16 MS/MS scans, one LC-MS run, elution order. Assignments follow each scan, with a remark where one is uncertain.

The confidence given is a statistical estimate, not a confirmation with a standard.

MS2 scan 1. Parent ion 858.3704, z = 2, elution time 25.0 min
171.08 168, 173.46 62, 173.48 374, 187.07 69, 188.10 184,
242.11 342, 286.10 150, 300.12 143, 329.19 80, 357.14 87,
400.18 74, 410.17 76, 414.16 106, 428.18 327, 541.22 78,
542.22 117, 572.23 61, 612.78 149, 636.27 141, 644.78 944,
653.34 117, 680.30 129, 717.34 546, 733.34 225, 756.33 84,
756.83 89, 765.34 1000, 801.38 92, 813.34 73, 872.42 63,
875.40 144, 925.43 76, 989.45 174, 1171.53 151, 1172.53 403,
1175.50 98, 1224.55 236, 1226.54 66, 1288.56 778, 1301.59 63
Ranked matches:
1. GEP[+15.9949]GAP[+15.9949]GENGTP[+15.9949]GAM[+15.9949]GPR | 0.70
2. anything else | 0.30
Peaks accounted for:
  329.19 y_3
  717.34 y_7
  875.40 y_9
  989.45 y_10
  1175.50 y_12
  1288.56 y_13
  644.78 y_13^2
  680.30 y_14^2
  765.34 y_16^2
  187.07 b_2
  300.12 b_3
  357.14 b_4
  428.18 b_5
  541.22 b_6
  653.34 y_7-64
  1224.55 y_13-64
  612.78 y_13-64^2
  636.27 y_13-17^2
  733.34 y_16-64^2
  756.33 y_16-18^2
  756.83 y_16-17^2
  410.17 b_5-18
  171.08 internal P[+15.9949]G
  242.11 internal P[+15.9949]GA
  414.16 internal P[+15.9949]GEN
  572.23 internal P[+15.9949]GENGT

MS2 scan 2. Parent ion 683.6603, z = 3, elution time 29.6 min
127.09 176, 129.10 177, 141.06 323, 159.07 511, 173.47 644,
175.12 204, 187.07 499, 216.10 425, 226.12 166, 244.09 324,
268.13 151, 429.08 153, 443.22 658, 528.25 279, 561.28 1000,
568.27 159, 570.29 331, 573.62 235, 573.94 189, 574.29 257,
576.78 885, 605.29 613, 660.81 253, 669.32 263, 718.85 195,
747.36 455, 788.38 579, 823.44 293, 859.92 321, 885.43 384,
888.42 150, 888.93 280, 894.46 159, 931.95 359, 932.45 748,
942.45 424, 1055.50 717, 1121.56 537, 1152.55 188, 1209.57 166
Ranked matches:
1. GESGPQGVQGPP[+15.9949]GPP[+15.9949]GEEGKR | 0.75
2. anything else | 0.25
Peaks accounted for:
  175.12 y_1
  788.38 y_7
  885.43 y_8
  443.22 y_8^2
  942.45 y_9
  1055.50 y_10
  528.25 y_10^2
  1152.55 y_11
  576.78 y_11^2
  1209.57 y_12
  605.29 y_12^2
  669.32 y_13^2
  718.85 y_14^2
  747.36 y_15^2
  859.92 y_17^2
  888.42 y_18^2
  931.95 y_19^2
  187.07 b_2
  568.27 y_11-17^2
  660.81 y_13-17^2
  159.07 a_2
  226.12 internal PQ
  268.13 internal GPP[+15.9949]
  888.93 y_18^2+i
  932.45 y_19^2+i

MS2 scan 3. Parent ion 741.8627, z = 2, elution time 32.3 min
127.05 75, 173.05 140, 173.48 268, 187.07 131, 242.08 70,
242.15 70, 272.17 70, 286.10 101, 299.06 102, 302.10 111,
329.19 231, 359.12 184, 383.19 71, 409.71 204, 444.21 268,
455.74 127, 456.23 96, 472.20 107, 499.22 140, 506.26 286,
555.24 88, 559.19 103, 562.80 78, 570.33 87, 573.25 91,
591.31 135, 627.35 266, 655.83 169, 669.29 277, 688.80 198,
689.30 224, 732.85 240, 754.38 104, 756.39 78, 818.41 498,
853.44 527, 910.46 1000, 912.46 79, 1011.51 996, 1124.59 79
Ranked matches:
1. GDEGLTGPEGP[+15.9949]KGPR | 0.75
2. anything else | 0.25
Peaks accounted for:
  272.17 y_2
  329.19 y_3
  570.33 y_5
  627.35 y_6
  756.39 y_7
  853.44 y_8
  910.46 y_9
  455.74 y_9^2
  1011.51 y_10
  506.26 y_10^2
  1124.59 y_11
  562.80 y_11^2
  591.31 y_12^2
  655.83 y_13^2
  173.05 b_2
  302.10 b_3
  359.12 b_4
  472.20 b_5
  573.25 b_6
  555.24 b_6-18
  444.21 a_5
  732.85 precursor-18^2
  187.07 internal EG
  242.15 internal P[+15.9949]K

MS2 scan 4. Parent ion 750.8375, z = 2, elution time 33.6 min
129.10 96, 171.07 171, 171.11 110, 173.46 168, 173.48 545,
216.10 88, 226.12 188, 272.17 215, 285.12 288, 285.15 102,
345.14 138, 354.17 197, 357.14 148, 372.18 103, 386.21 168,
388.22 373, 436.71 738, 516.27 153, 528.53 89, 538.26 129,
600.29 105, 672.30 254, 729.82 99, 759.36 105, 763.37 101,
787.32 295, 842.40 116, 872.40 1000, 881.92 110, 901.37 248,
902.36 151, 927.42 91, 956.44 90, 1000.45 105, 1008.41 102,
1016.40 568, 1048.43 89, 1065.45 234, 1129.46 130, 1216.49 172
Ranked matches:
1. IGNSLDNN[+0.9840]GNDNPR | 0.98
Molecular formula: C58H93N21O26
Share of listed intensity explained: 33%
Cleavages seen: 10 of 13
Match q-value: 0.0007
Peaks accounted for:
  272.17 y_2
  386.21 y_3
  672.30 y_6
  787.32 y_7
  901.37 y_8
  1016.40 y_9
  1129.46 y_10
  1216.49 y_11
  171.11 b_2
  285.15 b_3
  372.18 b_4
  600.29 b_6
  1000.45 b_10
  354.17 b_4-18

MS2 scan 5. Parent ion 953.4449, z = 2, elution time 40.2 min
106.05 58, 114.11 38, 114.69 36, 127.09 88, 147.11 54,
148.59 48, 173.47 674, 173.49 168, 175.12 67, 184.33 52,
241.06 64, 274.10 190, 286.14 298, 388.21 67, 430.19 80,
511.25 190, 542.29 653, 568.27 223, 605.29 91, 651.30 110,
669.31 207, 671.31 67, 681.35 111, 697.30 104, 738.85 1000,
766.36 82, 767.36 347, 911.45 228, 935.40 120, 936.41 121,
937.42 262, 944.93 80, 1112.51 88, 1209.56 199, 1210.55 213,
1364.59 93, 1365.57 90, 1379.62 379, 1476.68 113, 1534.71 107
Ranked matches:
1. SGEVGPP[+15.9949]GPPGETGEPGPSGK | 0.40
2. anything else | 0.60
Peaks accounted for:
  147.11 y_1
  388.21 y_4
  542.29 y_6
  1112.51 y_12
  1209.56 y_13
  605.29 y_13^2
  1379.62 y_15
  1476.68 y_16
  738.85 y_16^2
  767.36 y_17^2
  274.10 b_3
  430.19 b_5
  697.30 b_8
  1364.59 b_15
  669.31 a_8
  944.93 precursor-17^2
  286.14 internal GEV

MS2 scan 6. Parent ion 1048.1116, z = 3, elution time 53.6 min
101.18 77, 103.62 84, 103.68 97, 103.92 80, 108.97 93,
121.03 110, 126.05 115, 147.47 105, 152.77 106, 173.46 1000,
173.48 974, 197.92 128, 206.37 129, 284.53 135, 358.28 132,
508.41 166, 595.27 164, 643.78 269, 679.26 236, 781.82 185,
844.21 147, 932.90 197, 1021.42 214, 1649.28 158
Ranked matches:
1. VHNPTHVC[+57.0215]EDPFESVDEQNEVDQC[+57.0215]EK as its M+1 isotope | 0.60
2. anything else | 0.40
Peaks accounted for:
  679.26 y_5
  1021.42 y_8
  643.78 b_11^2
  781.82 b_13^2

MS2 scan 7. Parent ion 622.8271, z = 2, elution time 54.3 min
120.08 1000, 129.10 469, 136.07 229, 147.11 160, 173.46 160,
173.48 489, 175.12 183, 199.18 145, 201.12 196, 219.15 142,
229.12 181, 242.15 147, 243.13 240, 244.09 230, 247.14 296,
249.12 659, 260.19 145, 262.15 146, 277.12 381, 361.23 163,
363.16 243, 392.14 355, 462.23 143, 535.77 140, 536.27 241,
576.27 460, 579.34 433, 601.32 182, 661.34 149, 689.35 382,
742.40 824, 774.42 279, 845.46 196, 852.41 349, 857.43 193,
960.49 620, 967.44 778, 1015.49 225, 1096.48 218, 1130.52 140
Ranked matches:
1. [+43.0058]-LQDALEEQKK | 0.85
2. anything else | 0.15
Molecular formula: C52H89N15O20
Share of listed intensity explained: 18%
Cleavages seen: 5 of 9
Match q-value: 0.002
Protein match: Type I cytoskeletal 18 (ROHU_030168, A0A498L7I0)
Peaks accounted for:
  147.11 y_1
  661.34 y_5
  774.42 y_6
  845.46 y_7
  960.49 y_8
  535.77 y_9-18^2
  536.27 y_9-17^2
  129.10 a_1

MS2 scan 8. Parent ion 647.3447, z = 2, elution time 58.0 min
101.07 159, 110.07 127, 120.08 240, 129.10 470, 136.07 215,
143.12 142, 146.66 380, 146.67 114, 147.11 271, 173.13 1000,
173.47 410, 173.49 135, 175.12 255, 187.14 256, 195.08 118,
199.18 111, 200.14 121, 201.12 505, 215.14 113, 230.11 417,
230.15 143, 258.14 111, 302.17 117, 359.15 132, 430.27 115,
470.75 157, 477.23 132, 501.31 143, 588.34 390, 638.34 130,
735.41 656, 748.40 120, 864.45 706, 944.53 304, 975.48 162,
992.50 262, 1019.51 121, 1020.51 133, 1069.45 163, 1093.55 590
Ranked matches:
1. TVTQEFSAAALR | 0.99
Molecular formula: C56H92N16O19
Share of listed intensity explained: 58%
Cleavages seen: 8 of 11
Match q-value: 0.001
Protein match: Collagen alpha-3(VI) chain-like protein (ROHU_018803, A0A498NB91)
Peptide ends: one end was not made by the enzyme
Peaks accounted for:
  175.12 y_1
  430.27 y_4
  501.31 y_5
  588.34 y_6
  735.41 y_7
  864.45 y_8
  992.50 y_9
  1093.55 y_10
  201.12 b_2
  302.17 b_3
  975.48 y_9-17
  173.13 a_2
  638.34 precursor-18^2
  230.11 internal TQ
  359.15 internal TQE
  101.07 Imm-Q
  120.08 Imm-F

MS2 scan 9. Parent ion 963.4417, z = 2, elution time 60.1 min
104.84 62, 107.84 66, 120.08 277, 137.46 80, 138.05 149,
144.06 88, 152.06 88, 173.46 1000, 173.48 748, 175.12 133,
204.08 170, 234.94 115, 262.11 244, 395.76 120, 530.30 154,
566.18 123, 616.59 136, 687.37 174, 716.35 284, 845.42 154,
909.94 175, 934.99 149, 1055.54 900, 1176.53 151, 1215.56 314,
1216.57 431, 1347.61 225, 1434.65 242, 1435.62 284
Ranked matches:
1. FNTQSMC[+57.0215]PIEGEANVAR as its M+2 isotope | 0.90
Molecular formula: C79H126N24O28S2
Share of listed intensity explained: 40%
Cleavages seen: 7 of 16
Protein match: Aminoacyl tRNA synthase complex-interacting multifunctional 2-like isoform X2 (ROHU_012295, A0A498NC19)
Peaks accounted for:
  175.12 y_1
  530.30 y_5
  716.35 y_7
  845.42 y_8
  1055.54 y_10
  1215.56 y_11
  262.11 b_2
  120.08 Imm-F
  1216.57 y_11+i

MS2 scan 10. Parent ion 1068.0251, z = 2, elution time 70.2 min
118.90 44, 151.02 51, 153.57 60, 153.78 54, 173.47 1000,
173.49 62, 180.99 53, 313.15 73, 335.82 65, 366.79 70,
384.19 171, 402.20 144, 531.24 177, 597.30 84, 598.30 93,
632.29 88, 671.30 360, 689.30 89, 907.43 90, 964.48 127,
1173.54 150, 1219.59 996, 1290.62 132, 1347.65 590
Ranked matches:
1. [+43.0058]-LSSAETGVGAPASGPAAAGTYTR | 0.40
2. anything else | 0.60
Peaks accounted for:
  597.30 y_5
  964.48 y_10
  1219.59 y_13
  1290.62 y_14
  1347.65 y_15
  402.20 b_4
  531.24 b_5
  632.29 b_6
  689.30 b_7
  313.15 b_3-18
  384.19 b_4-18
  671.30 b_7-18

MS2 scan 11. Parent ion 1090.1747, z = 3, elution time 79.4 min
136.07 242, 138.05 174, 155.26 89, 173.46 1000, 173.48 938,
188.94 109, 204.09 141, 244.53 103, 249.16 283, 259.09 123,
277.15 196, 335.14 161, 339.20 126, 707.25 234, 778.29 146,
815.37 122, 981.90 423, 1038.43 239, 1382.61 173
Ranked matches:
1. YITEPIQAYIIPSGDAHQSEYIAPC[+57.0215]DC[+57.0215]R as its M+1 isotope | 0.60
2. anything else | 0.40
Peaks accounted for:
  335.14 y_2
  707.25 y_5
  778.29 y_6
  981.90 y_17^2
  1038.43 y_18^2
  277.15 b_2
  249.16 a_2
  339.20 internal PIQ
  136.07 Imm-Y

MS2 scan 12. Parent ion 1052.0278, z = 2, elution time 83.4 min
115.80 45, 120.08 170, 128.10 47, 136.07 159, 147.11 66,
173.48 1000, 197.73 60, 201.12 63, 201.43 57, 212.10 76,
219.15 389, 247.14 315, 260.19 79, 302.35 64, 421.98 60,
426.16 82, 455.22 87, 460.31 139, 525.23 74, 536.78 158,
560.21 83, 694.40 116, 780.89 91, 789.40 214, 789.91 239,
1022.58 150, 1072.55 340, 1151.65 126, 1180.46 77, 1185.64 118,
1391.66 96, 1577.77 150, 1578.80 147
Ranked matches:
1. VFYDPNSQENLTYASLIK as its M+1 isotope | 0.90
Molecular formula: C96H144N22O31
Share of listed intensity explained: 50%
Cleavages seen: 7 of 17
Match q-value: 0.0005
Peaks accounted for:
  147.11 y_1
  260.19 y_2
  460.31 y_4
  694.40 y_6
  1022.58 y_9
  1577.77 y_14
  789.40 y_14^2
  247.14 b_2
  525.23 b_4
  780.89 y_14-17^2
  219.15 a_2
  201.12 internal SL
  212.10 internal PN
  426.16 internal FYD
  120.08 Imm-F
  136.07 Imm-Y
  789.91 y_14^2+i

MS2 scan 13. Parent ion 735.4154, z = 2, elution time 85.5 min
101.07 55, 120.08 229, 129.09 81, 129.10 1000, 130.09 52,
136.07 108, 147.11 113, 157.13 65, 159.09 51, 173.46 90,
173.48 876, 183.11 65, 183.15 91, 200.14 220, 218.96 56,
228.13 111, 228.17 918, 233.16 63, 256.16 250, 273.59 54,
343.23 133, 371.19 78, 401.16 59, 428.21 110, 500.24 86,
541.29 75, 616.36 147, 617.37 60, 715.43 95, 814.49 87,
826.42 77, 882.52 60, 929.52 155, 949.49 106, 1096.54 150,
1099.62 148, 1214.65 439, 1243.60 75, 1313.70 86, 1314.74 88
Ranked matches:
1. [+57.0215]-VVDGIDVVNIIEK | 0.65
2. anything else | 0.35
Peaks accounted for:
  147.11 y_1
  616.36 y_5
  715.43 y_6
  814.49 y_7
  929.52 y_8
  1099.62 y_10
  1214.65 y_11
  1313.70 y_12
  256.16 b_2
  371.19 b_3
  428.21 b_4
  541.29 b_5
  130.09 y_1-17
  129.10 a_1
  228.17 a_2
  200.14 internal NI-28
  228.13 internal NI
  401.16 internal DGID

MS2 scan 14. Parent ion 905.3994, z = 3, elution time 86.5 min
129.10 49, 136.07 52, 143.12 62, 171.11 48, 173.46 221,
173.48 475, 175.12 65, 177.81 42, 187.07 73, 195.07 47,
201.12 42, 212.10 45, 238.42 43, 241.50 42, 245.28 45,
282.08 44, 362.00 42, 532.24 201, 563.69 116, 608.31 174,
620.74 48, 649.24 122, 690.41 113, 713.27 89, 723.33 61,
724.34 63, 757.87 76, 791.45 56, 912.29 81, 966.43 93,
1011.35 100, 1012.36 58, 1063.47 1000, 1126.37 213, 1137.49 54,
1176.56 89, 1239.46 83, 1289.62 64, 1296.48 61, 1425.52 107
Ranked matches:
1. N[+0.9840]GQDHDEDVDLGELLPNEDGTFQR | 0.90
Molecular formula: C112H168N32O47
Share of listed intensity explained: 62%
Cleavages seen: 12 of 23
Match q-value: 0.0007
Peaks accounted for:
  175.12 y_1
  608.31 y_5
  723.33 y_6
  966.43 y_8
  1063.47 y_9
  532.24 y_9^2
  1176.56 y_10
  1289.62 y_11
  912.29 b_8
  1011.35 b_9
  1126.37 b_10
  563.69 b_10^2
  1239.46 b_11
  1296.48 b_12
  1425.52 b_13
  713.27 b_13^2
  143.12 internal LG-28
  171.11 internal LG
  187.07 internal GE
  212.10 internal PN

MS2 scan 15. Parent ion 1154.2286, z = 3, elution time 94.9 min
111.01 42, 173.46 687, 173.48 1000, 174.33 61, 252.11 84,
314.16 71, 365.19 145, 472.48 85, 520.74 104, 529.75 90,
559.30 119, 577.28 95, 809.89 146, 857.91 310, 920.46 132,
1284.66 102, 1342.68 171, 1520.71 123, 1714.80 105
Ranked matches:
1. NHLPPPADDTLILMC[+57.0215]GPPPMIQFAC[+57.0215]NPSLDK as its M+1 isotope | 0.60
2. anything else | 0.40
Peaks accounted for:
  1520.71 y_13
  1714.80 y_15
  857.91 y_15^2
  252.11 b_2
  365.19 b_3
  559.30 b_5
  529.75 b_10^2
  1284.66 b_12
  520.74 b_10-18^2
  577.28 b_11-18^2

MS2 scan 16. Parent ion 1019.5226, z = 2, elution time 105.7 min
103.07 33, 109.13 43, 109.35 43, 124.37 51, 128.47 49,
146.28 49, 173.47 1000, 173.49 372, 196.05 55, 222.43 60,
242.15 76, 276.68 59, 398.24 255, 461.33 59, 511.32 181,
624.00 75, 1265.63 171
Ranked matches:
1. [+43.0058]-VVVGLMMPAPVYDAYELK | 0.40
2. anything else | 0.60
Peaks accounted for:
  1265.63 y_11
  242.15 b_2
  398.24 b_4
  511.32 b_5

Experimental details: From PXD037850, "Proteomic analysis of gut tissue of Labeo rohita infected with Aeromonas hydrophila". Biological source: Labeo rohita. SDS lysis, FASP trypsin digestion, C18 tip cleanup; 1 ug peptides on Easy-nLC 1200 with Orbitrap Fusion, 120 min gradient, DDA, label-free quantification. Sample details: material: intestine tissue; treatment: vehicle (PBS injection); time: 48 hours post infection. Digestion was done with trypsin. The instrument in this experiment was Orbitrap Fusion; ions were fragmented by HCD.